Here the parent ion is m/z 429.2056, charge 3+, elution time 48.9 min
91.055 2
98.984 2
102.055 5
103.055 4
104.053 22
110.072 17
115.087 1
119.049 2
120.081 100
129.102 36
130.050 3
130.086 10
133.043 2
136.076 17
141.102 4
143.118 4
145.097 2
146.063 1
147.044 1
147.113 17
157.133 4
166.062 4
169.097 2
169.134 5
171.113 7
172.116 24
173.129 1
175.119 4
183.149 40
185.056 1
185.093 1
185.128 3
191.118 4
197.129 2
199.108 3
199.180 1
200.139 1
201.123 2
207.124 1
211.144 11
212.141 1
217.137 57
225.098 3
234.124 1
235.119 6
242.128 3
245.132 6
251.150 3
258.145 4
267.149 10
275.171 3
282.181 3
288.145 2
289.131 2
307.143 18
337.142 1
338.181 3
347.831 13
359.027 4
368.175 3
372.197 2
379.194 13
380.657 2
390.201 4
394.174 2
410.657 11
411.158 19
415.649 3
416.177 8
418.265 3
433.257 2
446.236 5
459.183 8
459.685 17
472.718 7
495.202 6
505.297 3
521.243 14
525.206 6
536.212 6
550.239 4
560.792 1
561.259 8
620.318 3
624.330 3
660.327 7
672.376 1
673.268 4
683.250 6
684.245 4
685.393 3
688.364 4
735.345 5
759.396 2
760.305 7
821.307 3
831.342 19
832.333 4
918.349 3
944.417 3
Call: MLPIASHNDC[Carbamidomethyl]K (prob. 0.99)
Error: -0.4 ppm
Share of listed intensity explained: 37%
Backbone bonds with an ion: 8 of 10
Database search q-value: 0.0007
From protein: Peptidase S1 domain-containing protein (NEMVEDRAFT_v1g124772, A7SNF5)
Position in protein: 162-172
Identified fragments:
y1	147.113
y2	307.143
y4	536.212
y5	673.268
y5²⁺	337.142
y6	760.305
y6²⁺	380.657
y7	831.342
y7²⁺	416.177
y8	944.417
y8²⁺	472.718
y9²⁺	521.243
y9³⁺	347.831
b2	245.132
y1-H2O	129.102
y1-NH3	130.086
y2-H2O	289.131
a2	217.137
internal-PIA	282.181
internal-PIASHN	620.318
imm M	104.053
imm H	110.072
imm C(cam)	133.043

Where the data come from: The sample was sourced from Nematostella vectensis. Protein digestion was performed with trypsin. MS2 spectra: HCD, acquired on Q Exactive.